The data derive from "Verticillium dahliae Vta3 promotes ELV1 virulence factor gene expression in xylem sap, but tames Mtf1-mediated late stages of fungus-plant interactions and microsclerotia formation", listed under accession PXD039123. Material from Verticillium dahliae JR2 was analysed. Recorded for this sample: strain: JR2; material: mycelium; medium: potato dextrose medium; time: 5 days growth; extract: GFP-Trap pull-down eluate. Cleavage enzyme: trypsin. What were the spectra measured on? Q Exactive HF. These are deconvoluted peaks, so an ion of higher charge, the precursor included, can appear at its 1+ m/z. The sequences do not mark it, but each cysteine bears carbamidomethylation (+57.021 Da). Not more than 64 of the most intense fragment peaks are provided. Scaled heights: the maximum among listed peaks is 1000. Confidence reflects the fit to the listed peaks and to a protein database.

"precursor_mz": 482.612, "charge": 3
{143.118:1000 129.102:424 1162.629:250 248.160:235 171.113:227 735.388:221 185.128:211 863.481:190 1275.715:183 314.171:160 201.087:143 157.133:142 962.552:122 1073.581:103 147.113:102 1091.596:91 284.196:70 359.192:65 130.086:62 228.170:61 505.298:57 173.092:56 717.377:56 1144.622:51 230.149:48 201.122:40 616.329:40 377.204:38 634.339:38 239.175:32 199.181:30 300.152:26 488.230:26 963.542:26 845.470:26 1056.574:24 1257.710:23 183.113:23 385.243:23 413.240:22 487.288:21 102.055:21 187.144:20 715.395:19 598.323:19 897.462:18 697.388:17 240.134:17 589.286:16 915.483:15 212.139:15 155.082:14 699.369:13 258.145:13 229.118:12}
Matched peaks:
y1	147.113
y2	248.160
y3	377.204
y4	505.298
y5	634.339
y6	735.388
y7	863.481
y8	962.552
y9	1091.596
y10	1162.629
y11	1275.715
b2	171.113
b3	284.196
y1-H2O	129.102
y1-NH3	130.086
y2-H2O	230.149
y3-H2O	359.192
y4-H2O	487.288
y5-H2O	616.329
y6-H2O	717.377
y7-H2O	845.470
y9-H2O	1073.581
y10-H2O	1144.622
y11-H2O	1257.710
a2	143.118
int(LA-CO)	157.133
int(AE-CO)	173.092
int(LA)	185.128
int(AE)	201.087
int(EV-CO)	201.122
int(VK)	228.170
int(EV)	229.118
int(EK-H2O)	240.134
int(EK)	258.145
int(AEV)	300.152
int(LAE)	314.171
int(LAEV)	413.240
imm. E	102.055
Top hit: GLLAEVKTEKETK
Posterior probability: 0.99
Mods: none
Molecular formula: C63H112N16O22
Calculated monoisotopic mass: 1444.8137 Da
Share of listed intensity explained: 93%
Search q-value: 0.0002